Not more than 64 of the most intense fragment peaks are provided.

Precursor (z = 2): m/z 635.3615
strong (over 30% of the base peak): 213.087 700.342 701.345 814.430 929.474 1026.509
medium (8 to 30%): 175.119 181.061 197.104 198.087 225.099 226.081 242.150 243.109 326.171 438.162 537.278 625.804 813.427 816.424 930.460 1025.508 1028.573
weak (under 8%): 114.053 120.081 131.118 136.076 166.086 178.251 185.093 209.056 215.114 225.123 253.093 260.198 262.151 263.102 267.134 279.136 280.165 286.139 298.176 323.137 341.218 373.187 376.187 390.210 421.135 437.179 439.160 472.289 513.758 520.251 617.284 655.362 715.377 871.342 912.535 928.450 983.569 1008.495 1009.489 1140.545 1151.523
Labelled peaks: 175.119 [y1], 262.151 [y2], 472.289 [y4], 715.377 [y6], 816.424 [y7], 1028.573 [y9], 242.150 [b2], 341.218 [b3], 225.123 [b2-NH3]
Ranking: {"LQVLTNEPLSR": 0.90}
Chemical formula: C55H96N16O18
Explained intensity: 12%
Measured neutral mass: 1268.708 Da

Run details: Sample source (organism): Moorella thermoacetica ATCC 39073. Protease: trypsin. Fragment spectra were generated by HCD and measured on Orbitrap Fusion Lumos.